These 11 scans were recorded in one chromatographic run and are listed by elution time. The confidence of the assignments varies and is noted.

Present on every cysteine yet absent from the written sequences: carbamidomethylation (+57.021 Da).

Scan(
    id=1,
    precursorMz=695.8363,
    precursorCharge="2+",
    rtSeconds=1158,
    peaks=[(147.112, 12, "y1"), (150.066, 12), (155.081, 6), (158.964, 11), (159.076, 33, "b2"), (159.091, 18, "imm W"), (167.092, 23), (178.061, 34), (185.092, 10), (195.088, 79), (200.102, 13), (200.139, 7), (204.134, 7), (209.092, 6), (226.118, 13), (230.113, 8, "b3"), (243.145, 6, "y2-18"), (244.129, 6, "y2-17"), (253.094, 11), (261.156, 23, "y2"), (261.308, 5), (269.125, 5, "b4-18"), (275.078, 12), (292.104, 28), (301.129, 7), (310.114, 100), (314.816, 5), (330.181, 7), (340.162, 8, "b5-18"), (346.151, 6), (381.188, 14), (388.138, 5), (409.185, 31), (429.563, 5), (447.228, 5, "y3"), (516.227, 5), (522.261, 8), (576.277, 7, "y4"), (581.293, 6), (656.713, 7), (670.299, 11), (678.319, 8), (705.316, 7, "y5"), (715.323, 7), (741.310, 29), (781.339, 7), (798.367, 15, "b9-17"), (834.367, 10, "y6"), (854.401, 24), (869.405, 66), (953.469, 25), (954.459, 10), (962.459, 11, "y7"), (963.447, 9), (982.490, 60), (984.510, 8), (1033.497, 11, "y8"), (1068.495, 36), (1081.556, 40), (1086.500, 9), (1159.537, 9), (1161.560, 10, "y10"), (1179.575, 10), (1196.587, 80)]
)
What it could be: {"SAAGAAKEEEWNK": 0.99}

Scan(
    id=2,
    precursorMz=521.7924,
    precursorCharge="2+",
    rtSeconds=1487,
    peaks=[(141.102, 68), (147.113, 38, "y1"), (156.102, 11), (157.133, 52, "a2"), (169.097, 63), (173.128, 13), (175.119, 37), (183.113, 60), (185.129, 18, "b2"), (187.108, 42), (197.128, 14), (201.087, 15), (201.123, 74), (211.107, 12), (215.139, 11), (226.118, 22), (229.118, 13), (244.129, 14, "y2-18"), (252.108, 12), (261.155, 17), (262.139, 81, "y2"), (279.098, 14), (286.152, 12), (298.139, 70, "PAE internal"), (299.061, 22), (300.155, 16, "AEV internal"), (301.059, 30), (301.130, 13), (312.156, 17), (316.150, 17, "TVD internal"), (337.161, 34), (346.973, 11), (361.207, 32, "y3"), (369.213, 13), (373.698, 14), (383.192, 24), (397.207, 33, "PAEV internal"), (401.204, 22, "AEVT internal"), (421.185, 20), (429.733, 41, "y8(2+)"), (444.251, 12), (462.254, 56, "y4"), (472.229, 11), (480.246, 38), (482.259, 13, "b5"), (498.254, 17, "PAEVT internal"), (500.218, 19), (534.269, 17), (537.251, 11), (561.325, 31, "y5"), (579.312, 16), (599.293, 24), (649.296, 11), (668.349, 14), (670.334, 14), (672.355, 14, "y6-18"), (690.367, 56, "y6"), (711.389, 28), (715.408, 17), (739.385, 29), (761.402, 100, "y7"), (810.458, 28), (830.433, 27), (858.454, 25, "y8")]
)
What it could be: {"LAPAEVTVDK": 0.99}

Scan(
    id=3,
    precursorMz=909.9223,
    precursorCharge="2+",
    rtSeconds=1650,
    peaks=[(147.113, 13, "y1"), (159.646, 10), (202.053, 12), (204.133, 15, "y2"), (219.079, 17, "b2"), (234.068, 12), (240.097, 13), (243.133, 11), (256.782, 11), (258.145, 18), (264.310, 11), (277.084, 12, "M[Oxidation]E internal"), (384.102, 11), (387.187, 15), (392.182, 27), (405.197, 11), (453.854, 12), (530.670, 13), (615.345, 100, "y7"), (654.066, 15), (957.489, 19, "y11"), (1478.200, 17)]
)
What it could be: {"AM[Oxidation]EQEAGGAGLGDPSGGIGK picked at isotope +1": 0.90}

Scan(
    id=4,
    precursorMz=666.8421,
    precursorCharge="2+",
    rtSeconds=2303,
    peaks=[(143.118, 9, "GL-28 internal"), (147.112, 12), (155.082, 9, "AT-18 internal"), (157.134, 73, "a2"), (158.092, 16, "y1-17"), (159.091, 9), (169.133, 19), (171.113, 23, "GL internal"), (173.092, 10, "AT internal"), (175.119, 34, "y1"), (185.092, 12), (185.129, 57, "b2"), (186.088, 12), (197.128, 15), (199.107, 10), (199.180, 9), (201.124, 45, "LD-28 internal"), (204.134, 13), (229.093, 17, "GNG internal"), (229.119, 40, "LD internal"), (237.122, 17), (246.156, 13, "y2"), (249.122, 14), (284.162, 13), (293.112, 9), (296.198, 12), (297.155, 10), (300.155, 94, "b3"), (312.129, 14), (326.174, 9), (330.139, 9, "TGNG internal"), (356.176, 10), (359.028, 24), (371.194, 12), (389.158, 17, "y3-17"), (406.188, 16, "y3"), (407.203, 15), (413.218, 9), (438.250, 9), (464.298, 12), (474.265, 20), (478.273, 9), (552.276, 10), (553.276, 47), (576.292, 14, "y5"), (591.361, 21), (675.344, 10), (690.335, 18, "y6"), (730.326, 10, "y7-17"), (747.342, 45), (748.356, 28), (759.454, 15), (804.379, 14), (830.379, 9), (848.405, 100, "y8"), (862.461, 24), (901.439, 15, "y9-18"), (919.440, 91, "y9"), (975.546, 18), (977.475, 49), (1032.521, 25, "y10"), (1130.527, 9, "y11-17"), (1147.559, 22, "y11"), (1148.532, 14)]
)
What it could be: {"ALDLATGNGLCAR picked at isotope +1": 0.99}

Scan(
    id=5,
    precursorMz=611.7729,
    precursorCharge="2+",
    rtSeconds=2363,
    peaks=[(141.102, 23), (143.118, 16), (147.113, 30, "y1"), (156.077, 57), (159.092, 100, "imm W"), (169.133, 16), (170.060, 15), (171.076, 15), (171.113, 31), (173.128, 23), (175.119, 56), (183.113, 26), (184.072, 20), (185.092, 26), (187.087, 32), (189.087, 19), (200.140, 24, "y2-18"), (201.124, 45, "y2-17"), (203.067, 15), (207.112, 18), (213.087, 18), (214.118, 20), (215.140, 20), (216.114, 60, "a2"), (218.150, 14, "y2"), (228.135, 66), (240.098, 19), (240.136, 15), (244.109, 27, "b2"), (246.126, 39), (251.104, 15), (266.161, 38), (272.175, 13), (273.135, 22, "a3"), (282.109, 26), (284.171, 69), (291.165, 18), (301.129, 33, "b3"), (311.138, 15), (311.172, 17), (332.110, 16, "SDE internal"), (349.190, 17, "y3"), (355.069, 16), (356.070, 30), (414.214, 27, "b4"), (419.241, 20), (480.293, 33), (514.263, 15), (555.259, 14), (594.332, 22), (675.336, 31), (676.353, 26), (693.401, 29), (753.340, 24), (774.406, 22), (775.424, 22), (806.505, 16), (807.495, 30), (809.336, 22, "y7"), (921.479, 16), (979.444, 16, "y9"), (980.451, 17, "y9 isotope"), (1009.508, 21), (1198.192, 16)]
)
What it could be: {"GWGLSDEEMAK": 0.99}

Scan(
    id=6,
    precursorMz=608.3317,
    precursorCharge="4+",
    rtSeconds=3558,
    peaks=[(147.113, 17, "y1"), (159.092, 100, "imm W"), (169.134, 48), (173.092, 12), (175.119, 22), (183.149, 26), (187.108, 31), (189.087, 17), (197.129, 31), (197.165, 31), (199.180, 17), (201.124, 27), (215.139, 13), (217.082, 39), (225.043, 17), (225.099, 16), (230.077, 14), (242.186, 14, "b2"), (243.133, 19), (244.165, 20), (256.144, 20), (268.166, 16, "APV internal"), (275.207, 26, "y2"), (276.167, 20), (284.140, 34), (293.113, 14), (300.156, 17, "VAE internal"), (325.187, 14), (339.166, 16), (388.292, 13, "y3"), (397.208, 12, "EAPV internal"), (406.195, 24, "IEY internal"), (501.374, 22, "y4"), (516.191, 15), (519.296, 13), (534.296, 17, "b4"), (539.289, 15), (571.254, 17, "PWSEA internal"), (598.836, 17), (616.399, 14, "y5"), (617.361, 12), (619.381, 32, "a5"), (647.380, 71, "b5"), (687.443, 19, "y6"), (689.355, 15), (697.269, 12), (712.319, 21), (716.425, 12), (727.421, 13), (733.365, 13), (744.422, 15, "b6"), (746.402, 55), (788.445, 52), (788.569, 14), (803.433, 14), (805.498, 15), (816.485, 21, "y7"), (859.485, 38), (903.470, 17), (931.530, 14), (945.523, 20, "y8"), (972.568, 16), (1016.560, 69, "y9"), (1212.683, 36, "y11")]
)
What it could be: {"KIEYLPWSEAPVAEEADLIKK picked at isotope +1": 0.99}

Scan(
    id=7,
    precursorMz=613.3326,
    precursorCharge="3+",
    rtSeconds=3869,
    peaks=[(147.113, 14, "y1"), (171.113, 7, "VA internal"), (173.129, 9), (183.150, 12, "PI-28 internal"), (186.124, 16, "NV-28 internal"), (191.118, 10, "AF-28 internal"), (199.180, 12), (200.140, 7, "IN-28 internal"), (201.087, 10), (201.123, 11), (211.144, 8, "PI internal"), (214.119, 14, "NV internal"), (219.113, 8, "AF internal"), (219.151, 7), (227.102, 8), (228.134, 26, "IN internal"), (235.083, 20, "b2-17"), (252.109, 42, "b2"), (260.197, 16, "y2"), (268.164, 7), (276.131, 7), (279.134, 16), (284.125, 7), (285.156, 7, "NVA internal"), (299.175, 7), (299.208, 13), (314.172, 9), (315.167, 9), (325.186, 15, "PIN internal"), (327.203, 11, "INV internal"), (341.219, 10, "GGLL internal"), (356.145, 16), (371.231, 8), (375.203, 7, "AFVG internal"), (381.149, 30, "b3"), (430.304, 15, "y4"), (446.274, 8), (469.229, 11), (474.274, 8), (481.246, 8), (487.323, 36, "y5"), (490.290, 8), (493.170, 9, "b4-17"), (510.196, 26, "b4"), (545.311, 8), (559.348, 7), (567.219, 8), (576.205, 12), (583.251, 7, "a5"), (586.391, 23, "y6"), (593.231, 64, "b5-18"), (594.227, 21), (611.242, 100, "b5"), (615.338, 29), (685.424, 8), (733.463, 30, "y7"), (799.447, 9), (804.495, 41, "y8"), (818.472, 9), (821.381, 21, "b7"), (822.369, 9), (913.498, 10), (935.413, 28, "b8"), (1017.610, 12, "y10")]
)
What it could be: {"NHEETPINVAFVGGLLK": 0.99}

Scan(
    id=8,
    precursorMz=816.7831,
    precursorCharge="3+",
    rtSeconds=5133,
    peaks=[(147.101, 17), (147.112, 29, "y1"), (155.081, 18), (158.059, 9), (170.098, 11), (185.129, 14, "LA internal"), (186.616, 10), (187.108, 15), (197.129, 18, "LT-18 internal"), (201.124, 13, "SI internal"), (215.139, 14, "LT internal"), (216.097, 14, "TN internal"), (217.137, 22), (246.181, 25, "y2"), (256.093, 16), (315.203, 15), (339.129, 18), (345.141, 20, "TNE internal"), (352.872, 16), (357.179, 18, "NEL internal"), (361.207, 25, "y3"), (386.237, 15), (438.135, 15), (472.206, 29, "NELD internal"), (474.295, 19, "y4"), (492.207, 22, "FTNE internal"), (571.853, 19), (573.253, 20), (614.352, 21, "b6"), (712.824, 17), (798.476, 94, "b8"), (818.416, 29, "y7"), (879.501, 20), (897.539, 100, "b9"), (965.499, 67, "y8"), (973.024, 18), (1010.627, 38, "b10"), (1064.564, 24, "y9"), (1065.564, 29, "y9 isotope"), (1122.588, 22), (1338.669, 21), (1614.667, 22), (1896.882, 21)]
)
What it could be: {"KSILGDLAVLTNGTVFTNELDVK picked at isotope +1": 0.70, "KSILGDLAVLTN[Deamidated]GTVFTNELDVK": 0.30}
The 1 Da shift has two readings: isotope or deamidation.

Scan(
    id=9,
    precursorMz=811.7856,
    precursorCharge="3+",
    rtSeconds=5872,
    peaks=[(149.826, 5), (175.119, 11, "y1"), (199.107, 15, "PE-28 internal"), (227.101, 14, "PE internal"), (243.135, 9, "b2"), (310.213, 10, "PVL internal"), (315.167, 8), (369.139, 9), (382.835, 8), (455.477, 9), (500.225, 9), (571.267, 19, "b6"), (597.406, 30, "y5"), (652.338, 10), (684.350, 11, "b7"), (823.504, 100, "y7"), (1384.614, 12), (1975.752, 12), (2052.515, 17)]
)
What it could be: {"IEAADAIVSGLLGQDGVPEPVLLR picked at isotope +1": 0.90}

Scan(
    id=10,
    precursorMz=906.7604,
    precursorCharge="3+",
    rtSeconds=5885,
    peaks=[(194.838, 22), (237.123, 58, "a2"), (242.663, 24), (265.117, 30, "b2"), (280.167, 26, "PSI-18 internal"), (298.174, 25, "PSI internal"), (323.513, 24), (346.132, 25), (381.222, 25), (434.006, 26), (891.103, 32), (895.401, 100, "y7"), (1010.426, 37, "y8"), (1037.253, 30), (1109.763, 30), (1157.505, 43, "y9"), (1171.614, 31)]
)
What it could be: {"TYADEVSPVPSITSLFDGANWYER picked at isotope +1": 0.60}

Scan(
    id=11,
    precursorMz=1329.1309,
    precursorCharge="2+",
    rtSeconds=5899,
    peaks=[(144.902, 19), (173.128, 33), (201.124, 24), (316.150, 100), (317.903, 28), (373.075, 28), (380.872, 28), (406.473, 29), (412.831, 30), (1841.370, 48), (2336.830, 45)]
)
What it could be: no reliable match

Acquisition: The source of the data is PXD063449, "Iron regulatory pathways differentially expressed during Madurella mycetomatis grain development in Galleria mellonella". Organism of origin: Madurella mycetomatis. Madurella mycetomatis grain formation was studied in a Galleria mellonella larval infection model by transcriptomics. Proteins were digested with trypsin. Measured on Q Exactive (HCD).